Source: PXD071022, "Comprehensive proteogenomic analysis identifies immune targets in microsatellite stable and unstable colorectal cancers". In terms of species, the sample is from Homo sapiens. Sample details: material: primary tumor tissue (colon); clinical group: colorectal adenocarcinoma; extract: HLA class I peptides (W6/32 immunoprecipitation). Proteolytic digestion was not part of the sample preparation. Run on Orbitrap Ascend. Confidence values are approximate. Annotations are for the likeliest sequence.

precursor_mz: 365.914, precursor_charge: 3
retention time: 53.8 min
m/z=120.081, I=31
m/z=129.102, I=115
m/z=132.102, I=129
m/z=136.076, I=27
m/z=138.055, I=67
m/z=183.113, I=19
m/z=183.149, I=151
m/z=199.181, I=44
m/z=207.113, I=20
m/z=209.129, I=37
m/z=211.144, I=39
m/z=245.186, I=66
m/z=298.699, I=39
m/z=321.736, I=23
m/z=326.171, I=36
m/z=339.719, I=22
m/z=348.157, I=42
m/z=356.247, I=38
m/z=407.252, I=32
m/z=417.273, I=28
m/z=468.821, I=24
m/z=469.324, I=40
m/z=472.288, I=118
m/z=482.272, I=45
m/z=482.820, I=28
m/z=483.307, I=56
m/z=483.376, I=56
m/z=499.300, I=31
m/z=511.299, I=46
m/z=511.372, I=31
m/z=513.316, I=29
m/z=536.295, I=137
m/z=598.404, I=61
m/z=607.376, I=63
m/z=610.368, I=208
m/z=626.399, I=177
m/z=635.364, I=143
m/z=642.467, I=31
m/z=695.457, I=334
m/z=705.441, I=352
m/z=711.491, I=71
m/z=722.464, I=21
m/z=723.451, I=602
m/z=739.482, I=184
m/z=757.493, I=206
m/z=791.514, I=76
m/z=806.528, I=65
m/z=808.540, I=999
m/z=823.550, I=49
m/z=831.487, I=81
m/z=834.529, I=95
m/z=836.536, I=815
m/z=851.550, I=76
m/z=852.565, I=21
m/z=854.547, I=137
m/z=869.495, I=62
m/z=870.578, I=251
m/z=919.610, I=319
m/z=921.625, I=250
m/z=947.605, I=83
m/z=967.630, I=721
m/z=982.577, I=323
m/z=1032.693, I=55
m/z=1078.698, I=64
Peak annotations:
  132.102 y1+ +L
  245.186 y2+ +I
  642.467 y5+ +RKL
  321.736 y5++
  757.493 y6+ +D
  870.578 y7+ +L
  967.630 y8+ +P
  610.368 b5+
  851.550 b7+ +KL
  482.820 b8++ +I
  739.482 y6-H2O+
  852.565 y7-H2O+
  209.129 b2-NH3+
  417.273 b7-H2O++
  947.605 b8-NH3+
  823.550 a7+
  326.171 PLD internal
  482.272 PLDR internal
  511.372 RKLI internal
  513.316 LDRK internal
  723.451 PLDRKL internal
Candidate: KPLDRKLIL, probability 98%
Chemical formula: C51H94N14O12
Measured neutral mass: 1094.720 Da